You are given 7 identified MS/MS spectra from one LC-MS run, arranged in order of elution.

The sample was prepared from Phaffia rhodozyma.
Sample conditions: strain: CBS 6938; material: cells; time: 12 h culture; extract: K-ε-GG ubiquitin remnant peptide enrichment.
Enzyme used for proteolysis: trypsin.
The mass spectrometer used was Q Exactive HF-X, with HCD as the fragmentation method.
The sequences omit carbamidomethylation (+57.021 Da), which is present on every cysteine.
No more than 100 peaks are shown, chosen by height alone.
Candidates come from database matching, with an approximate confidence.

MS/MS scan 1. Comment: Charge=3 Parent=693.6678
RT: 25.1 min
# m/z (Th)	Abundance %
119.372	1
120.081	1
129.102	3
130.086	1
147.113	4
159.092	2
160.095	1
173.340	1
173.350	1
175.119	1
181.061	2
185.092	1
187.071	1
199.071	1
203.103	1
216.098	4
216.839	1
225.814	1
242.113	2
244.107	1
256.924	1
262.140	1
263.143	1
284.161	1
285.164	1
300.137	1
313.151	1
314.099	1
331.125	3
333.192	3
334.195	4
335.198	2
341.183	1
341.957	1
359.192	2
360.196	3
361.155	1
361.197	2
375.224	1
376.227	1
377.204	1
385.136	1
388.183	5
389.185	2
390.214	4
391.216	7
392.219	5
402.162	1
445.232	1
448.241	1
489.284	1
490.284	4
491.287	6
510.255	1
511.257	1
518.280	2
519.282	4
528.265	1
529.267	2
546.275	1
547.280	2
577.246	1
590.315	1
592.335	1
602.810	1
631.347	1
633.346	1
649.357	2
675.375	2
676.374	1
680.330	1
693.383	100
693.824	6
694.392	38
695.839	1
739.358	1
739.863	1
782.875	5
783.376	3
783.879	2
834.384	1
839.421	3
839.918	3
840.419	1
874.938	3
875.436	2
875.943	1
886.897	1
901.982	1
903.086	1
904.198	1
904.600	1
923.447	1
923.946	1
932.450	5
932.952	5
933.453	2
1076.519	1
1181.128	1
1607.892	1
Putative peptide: SQDALSSADKK[+114.0429]EDAAATEK
Confidence: 0.90
Not ruled out: SQDALSSADK[+114.0429]KEDAAATEK, 0.10
The doubt is over which residue is modified.
Monoisotopic mass: 2077.9764 Da
Taxon: Phaffia rhodozyma
Measured neutral mass: 2077.982 Da
Annotated peaks under the best match: 147.113 y1 | 377.204 y3 | 448.241 y4 | 519.282 y5 | 590.315 y6 | 834.384 y8 | 1076.519 y9 | 602.810 y10(2+) | 695.839 y12(2+) | 739.358 y13(2+) | 782.875 y14(2+) | 839.421 y15(2+) | 874.938 y16(2+) | 932.450 y17(2+) | 216.098 b2 | 331.125 b3 | 402.162 b4 | 129.102 y1-18 | 130.086 y1-17 | 359.192 y3-18 | 923.447 y17-18(2+) | 199.071 b2-17 | 314.099 b3-17 | 385.136 b4-17 | 739.863 y13(2+) 13C | 783.376 y14(2+) 13C | 783.879 y14(2+) 13C2 | 839.918 y15(2+) 13C | 840.419 y15(2+) 13C2 | 875.436 y16(2+) 13C | 875.943 y16(2+) 13C2 | 923.946 y17-18(2+) 13C | 932.952 y17(2+) 13C | 933.453 y17(2+) 13C2

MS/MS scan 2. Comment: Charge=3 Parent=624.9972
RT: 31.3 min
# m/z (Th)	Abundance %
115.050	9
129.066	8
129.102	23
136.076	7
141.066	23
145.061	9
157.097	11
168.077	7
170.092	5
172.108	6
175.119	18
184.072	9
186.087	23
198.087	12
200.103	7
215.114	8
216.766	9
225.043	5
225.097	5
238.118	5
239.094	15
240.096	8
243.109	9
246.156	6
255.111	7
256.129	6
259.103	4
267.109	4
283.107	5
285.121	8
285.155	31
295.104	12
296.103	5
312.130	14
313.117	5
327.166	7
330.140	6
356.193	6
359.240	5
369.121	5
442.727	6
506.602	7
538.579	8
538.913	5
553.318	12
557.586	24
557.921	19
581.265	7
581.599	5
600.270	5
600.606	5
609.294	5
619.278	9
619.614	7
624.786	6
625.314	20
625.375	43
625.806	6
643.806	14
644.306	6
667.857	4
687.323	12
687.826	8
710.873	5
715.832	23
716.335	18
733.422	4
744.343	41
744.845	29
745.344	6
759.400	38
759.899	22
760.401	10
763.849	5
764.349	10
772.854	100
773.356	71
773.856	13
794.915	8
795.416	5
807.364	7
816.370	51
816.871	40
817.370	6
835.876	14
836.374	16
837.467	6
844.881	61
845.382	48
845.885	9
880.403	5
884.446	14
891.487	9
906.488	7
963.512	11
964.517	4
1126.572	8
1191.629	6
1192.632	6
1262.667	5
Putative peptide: GVQAPSAAGGSVSASSAVNKK
Confidence: 0.90
Monoisotopic mass: 1871.9701 Da
Taxon: Phaffia rhodozyma
Measured neutral mass: 1871.970 Da
Annotated peaks: 733.422 y7 | 891.487 y9 | 1191.629 y13 | 1262.667 y14 | 710.873 y16(2+) | 759.400 y17(2+) | 794.915 y18(2+) | 157.097 b2 | 285.155 b3 | 356.193 b4 | 129.102 a2 | 759.899 y17(2+) 13C | 760.401 y17(2+) 13C2 | 795.416 y18(2+) 13C | 1192.632 y13 13C

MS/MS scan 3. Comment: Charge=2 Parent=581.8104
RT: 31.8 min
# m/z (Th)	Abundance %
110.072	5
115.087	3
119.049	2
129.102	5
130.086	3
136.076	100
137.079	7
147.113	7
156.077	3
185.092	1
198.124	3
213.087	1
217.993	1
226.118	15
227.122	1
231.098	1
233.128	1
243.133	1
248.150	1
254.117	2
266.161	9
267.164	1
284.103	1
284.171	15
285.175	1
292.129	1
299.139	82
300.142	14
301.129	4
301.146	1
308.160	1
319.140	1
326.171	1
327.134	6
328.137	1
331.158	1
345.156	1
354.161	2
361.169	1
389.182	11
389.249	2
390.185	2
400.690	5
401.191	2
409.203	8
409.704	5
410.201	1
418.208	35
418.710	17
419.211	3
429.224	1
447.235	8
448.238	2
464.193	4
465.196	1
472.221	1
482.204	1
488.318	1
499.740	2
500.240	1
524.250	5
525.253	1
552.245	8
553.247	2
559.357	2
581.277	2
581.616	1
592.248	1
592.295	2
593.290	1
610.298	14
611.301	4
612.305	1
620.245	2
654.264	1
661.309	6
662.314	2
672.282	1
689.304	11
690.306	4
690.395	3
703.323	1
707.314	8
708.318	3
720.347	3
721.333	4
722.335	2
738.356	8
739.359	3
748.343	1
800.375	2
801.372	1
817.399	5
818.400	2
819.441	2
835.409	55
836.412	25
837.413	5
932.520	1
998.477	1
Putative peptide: ETLEMAVK[+114.0429]K
Confidence: 0.90
Monoisotopic mass: 1161.6064 Da
Taxon: Phaffia rhodozyma
Measured neutral mass: 1161.606 Da
Annotated peaks: 147.113 y1 | 389.249 y2 | 488.318 y3 | 559.357 y4 | 690.395 y5 | 819.441 y6 | 932.520 y7 | 231.098 b2 | 129.102 y1-18 | 130.086 y1-17 | 213.087 b2-18 | 326.171 b3-18
Likely co-fragmented peptide: YYPQYYHK [z=2] - 284.171 y2 | 327.134 b2 | 447.235 y3 | 552.245 b4 | 610.298 y4 | 738.356 y5 | 835.409 y6 | 998.477 y7

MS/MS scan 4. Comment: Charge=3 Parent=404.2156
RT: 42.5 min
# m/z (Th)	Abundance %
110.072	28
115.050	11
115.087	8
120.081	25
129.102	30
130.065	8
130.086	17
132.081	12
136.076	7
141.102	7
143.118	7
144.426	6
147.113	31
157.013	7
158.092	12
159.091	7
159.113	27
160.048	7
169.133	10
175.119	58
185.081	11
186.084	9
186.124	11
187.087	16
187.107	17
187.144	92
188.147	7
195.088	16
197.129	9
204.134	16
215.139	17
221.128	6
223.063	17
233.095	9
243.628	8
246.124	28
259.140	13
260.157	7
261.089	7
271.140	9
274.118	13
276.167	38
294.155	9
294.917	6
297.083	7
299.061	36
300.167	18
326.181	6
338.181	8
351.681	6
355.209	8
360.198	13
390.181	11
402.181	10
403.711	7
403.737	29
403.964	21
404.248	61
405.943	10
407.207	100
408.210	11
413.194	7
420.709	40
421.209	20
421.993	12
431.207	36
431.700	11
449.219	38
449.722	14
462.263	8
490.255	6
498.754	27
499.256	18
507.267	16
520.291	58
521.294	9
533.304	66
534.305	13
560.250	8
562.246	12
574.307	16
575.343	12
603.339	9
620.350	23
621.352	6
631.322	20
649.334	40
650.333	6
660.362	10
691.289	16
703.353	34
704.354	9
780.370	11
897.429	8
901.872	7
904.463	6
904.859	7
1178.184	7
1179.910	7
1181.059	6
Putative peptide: TLVGHENWVR
Confidence: 0.99
Monoisotopic mass: 1209.6255 Da
Taxon: Phaffia rhodozyma
Measured neutral mass: 1209.625 Da
Annotated peaks: 175.119 y1 | 574.307 y4 | 703.353 y5 | 420.709 y6(2+) | 897.429 y7 | 449.219 y7(2+) | 498.754 y8(2+) | 215.139 b2 | 158.092 y1-17 | 197.129 b2-18 | 187.144 a2 | 294.155 int VGH | 110.072 imm(H) | 159.091 imm(W) | 188.147 a2 13C | 421.209 y6(2+) 13C | 449.722 y7(2+) 13C | 499.256 y8(2+) 13C | 704.354 y5 13C

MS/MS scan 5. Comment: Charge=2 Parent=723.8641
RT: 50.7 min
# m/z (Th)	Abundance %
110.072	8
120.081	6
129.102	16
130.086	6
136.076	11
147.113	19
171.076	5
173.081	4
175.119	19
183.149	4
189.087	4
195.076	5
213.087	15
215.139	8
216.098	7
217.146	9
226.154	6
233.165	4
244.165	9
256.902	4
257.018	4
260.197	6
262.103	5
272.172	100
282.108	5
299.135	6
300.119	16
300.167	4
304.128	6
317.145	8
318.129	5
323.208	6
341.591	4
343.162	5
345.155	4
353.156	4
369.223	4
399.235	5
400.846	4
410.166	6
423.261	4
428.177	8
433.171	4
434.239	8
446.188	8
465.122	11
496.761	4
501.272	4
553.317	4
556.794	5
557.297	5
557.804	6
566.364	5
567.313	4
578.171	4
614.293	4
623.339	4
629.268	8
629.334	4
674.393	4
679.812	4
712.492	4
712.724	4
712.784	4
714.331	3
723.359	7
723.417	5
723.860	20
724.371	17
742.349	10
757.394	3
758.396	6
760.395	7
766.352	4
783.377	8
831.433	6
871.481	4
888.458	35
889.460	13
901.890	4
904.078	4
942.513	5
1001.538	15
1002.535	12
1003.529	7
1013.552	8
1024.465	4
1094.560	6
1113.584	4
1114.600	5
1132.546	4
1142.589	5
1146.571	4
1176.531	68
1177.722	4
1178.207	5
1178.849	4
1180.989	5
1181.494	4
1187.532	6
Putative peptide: [+42.0106]-STSQIGAHAEYIK
Confidence: 0.99
Monoisotopic mass: 1445.7151 Da
Taxon: Phaffia rhodozyma
Measured neutral mass: 1445.714 Da
Annotated peaks: 147.113 y1 | 260.197 y2 | 423.261 y3 | 623.339 y5 | 760.395 y6 | 831.433 y7 | 888.458 y8 | 1001.538 y9 | 501.272 y9(2+) | 318.129 b3 | 446.188 b4 | 1024.465 b10 | 1187.532 b11 | 129.102 y1-18 | 130.086 y1-17 | 556.794 y10-17(2+) | 213.087 b2-18 | 300.119 b3-18 | 428.177 b4-18 | 723.860 precursor(2+) | 299.135 int TSQ-18 | 317.145 int TSQ | 110.072 imm(H) | 136.076 imm(Y) | 557.297 y10-17(2+) 13C | 889.460 y8 13C | 1002.535 y9 13C | 1003.529 y9 13C2

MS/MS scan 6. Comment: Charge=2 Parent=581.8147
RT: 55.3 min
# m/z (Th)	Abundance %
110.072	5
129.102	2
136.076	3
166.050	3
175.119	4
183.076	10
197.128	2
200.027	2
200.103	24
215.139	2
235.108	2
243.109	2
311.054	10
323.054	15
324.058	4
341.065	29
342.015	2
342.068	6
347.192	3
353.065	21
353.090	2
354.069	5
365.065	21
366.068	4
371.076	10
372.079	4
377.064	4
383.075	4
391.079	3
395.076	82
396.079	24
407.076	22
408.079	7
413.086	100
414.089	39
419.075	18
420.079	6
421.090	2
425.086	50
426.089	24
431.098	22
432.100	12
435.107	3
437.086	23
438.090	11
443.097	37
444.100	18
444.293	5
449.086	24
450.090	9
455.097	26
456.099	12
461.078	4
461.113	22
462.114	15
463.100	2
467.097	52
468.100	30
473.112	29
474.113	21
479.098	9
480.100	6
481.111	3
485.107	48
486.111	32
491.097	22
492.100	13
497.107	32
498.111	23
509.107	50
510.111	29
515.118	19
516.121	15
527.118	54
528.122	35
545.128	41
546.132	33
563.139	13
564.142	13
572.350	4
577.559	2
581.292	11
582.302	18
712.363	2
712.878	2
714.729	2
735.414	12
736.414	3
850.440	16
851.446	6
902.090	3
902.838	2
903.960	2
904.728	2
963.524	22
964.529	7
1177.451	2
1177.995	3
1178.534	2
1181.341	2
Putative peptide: AQIDYQAVVR
Confidence: 0.90
Monoisotopic mass: 1161.6142 Da
Taxon: Phaffia rhodozyma
Measured neutral mass: 1161.615 Da
Annotated peaks: 175.119 y1 | 444.293 y4 | 572.350 y5 | 735.414 y6 | 850.440 y7 | 963.524 y8 | 200.103 b2 | 183.076 b2-17 | 136.076 imm(Y) | 736.414 y6 13C | 851.446 y7 13C | 964.529 y8 13C

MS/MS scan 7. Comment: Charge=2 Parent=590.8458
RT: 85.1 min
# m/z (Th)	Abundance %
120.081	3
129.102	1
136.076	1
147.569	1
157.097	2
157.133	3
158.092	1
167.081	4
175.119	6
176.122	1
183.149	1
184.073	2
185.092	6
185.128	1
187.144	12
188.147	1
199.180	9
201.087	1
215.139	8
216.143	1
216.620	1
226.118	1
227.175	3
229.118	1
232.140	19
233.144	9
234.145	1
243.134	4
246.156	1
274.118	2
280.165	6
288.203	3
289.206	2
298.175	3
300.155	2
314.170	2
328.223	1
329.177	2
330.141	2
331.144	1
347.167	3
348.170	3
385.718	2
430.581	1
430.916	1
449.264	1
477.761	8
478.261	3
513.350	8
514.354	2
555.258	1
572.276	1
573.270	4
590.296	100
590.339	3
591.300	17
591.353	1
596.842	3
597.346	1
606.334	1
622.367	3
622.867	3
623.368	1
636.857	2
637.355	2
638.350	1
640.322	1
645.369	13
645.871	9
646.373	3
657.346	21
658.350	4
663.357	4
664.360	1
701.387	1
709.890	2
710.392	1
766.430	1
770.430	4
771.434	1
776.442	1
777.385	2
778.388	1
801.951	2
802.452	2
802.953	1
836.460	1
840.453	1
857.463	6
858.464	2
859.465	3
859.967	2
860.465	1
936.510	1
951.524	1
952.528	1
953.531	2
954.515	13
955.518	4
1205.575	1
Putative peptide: LLPSLPQWAR
Confidence: 0.99
Monoisotopic mass: 1179.6764 Da
Taxon: Phaffia rhodozyma
Measured neutral mass: 1179.677 Da
Annotated peaks: 175.119 y1 | 246.156 y2 | 657.346 y5 | 329.177 y5(2+) | 770.430 y6 | 385.718 y6(2+) | 857.463 y7 | 954.515 y8 | 477.761 y8(2+) | 227.175 b2 | 158.092 y1-17 | 640.322 y5-17 | 936.510 y8-18 | 199.180 a2 | 280.165 int LPS-18 | 298.175 int LPS | 176.122 y1 13C | 478.261 y8(2+) 13C | 658.350 y5 13C | 771.434 y6 13C | 858.464 y7 13C | 955.518 y8 13C